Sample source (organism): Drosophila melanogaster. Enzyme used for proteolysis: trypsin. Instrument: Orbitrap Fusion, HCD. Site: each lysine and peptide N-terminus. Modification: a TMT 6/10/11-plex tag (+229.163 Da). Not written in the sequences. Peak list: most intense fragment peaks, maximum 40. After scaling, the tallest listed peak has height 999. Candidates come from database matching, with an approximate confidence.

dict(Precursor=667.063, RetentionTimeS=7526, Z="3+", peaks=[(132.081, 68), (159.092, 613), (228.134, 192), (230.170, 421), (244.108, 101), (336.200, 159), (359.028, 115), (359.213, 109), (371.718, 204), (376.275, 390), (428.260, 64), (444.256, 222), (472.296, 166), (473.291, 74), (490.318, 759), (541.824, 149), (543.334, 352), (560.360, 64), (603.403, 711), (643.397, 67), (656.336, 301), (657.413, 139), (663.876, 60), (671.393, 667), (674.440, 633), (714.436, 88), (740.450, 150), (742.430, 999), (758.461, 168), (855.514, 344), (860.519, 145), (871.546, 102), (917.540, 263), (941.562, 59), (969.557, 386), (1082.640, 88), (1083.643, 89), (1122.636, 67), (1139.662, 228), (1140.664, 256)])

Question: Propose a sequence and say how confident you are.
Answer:
1. ELAQALNLGWALNK (very strong, 99%)

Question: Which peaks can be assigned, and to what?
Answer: y1 (376.275); y2 (490.318); y3 (603.403); y4 (674.440); y5 (860.519); y6 (917.540); b1 (359.213); b2 (472.296); b3 (543.334); b4 (671.393); b5 (742.430); b6 (855.514); b7 (969.557); b8 (1082.640); b9 (1139.662); y2-17 (473.291); y4-17 (657.413); b9-17 (1122.636); a4 (643.397); a5 (714.436); a7 (941.562); int LN (228.134); int GW (244.108); immonium W (159.092); whole tag (230.170); b8+i (1083.643); b9+i (1140.664)
Looks chimeric with: SNLLTLLM[Oxidation]VDPDAPTR (3+), giving y4 (444.256); y6 (656.336); b5 (758.461); b6 (871.546)